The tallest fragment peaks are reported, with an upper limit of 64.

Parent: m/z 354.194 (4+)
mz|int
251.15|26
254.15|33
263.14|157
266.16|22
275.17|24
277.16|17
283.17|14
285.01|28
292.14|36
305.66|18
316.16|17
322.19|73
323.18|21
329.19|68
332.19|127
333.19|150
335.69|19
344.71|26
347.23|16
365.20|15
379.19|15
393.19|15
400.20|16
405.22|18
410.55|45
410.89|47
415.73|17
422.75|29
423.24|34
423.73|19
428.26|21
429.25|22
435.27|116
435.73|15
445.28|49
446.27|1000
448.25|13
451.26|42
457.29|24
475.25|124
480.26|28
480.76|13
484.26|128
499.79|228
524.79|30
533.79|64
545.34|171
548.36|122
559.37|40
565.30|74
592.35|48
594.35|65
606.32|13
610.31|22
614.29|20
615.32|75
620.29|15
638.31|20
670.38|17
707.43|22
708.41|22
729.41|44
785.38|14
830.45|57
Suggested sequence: AIYVHTHFLGGAK, good, 90%
PTMs: none
Bond coverage: 10 of 12
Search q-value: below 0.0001
Source protein: Small ribosomal subunit protein bS6 (rpsF, A0AAE6G2Z7)
Position in protein: 67-79
Organism: Myxococcus xanthus
Observed mass: 1412.747 Da
Ion assignments: 275.17 is y(3) +GAK | 332.19 is y(4) +G | 445.28 is y(5) +L | 592.35 is y(6) +F | 729.41 is y(7) +H | 365.20 is y(7)++ | 830.45 is y(8) +T | 415.73 is y(8)++ | 484.26 is y(9)++ +H | 323.18 is y(9)+++ | 533.79 is y(10)++ +V | 615.32 is y(11)++ +Y | 410.55 is y(11)+++ | 448.25 is y(12)+++ +I | 475.25 is y(9)-H2O++ | 524.79 is y(10)-H2O++ | 606.32 is y(11)-H2O++ | 429.25 is b(4)-H2O | 410.89 is y(11)+++ iso1
Likely also present: IGIMPGHIHKPGR, charge 4, m/z 353.95; its peaks: 329.19 is y(3) | 457.29 is y(4) | 594.35 is y(5) | 707.43 is y(6)

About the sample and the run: The biological source of the sample is Myxococcus xanthus. Sample details: material: cells; treatment: biotin 100 µM and cephalexin 35 µg/ml; time: 4 h; medium: 1% CTT liquid medium; extract: streptavidin enrichment of biotinylated proteins, on-bead tryptic digest. Protein cleavage by trypsin. Instrument: Orbitrap Exploris 480 (fragmentation by HCD).